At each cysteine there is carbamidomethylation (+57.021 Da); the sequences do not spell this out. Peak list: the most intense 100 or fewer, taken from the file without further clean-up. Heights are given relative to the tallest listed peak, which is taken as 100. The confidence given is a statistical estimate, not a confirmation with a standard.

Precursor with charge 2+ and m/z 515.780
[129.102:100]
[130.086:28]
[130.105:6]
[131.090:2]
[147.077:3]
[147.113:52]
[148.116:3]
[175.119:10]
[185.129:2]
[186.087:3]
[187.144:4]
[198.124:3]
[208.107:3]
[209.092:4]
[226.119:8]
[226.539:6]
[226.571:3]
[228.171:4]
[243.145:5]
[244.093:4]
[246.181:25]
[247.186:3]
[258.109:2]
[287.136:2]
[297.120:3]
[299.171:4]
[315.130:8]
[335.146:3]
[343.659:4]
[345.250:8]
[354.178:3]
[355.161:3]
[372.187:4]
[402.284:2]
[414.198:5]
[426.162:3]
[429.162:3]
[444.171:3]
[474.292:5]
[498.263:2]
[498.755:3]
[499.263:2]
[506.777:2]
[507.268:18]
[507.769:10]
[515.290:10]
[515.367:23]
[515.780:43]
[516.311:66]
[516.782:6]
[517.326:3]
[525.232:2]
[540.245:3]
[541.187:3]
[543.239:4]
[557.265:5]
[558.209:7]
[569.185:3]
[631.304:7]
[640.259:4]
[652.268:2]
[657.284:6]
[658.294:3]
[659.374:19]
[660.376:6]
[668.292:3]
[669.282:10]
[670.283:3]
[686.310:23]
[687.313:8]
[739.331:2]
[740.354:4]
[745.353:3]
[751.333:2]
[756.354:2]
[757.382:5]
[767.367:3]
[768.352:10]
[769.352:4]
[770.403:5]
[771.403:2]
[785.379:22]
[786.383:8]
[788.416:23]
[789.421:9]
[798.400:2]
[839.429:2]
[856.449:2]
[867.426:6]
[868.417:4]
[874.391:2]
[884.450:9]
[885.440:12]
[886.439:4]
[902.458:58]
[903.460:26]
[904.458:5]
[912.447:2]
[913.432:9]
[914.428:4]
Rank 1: KNEGQEVVK
Conf.: secure
PTMs: none
Chemical formula: C43H75N13O16
Theoretical neutral mass: 1029.5455 Da
Explained intensity: 73%
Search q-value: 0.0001
Protein match: GMP synthase [glutamine-hydrolyzing] (guaA, H9UA61)
Location: 254-262
Taxon: Fervidobacterium pennivorans
What each peak is: y(1) = 147.11, y(2) = 246.18, y(3) = 345.25, y(4) = 474.29, y(6) = 659.37, y(7) = 788.42, y(8) = 902.46, b(2) = 243.15, b(3) = 372.19, b(5) = 557.27, b(6) = 686.31, b(6)^2 = 343.66, b(7) = 785.38, b(8) = 884.45, y(1)-H2O = 129.10, y(1)-NH3 = 130.09, y(2)-H2O = 228.17, y(7)-H2O = 770.40, y(8)-NH3 = 885.44, b(2)-NH3 = 226.12, b(3)-H2O = 354.18, b(3)-NH3 = 355.16, b(5)-NH3 = 540.25, b(6)-NH3 = 669.28, b(6)-NH3^2 = 335.15, b(7)-H2O = 767.37, b(7)-NH3 = 768.35, b(8)-NH3 = 867.43, a(7) = 757.38, a(8) = 856.45, parent-H2O^2 = 506.78, parent-NH3^2 = 507.27, parent^2 = 515.78, int(GQ) = 186.09, int(NE) = 244.09, int(QE) = 258.11, int(EGQ-H2O) = 297.12, int(EGQ) = 315.13, int(GQEV) = 414.20, int(EGQE) = 444.17, y(1)-H2O iso1 = 130.11, y(1)-NH3 iso1 = 131.09, y(1) iso1 = 148.12, y(2) iso1 = 247.19, parent-NH3^2 iso1 = 507.77, y(6) iso1 = 660.38, b(6)-NH3 iso1 = 670.28, b(6) iso1 = 687.31, b(7)-NH3 iso1 = 769.35, y(7)-H2O iso1 = 771.40, b(7) iso1 = 786.38, y(7) iso1 = 789.42, y(8)-NH3 iso1 = 886.44, y(8) iso1 = 903.46, y(8) iso2 = 904.46

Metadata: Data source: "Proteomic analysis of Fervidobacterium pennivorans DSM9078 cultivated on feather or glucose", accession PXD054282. organism=Fervidobacterium pennivorans DSM 9078. Enzyme used for proteolysis: trypsin. Mass spectrometer: Orbitrap Exploris 480.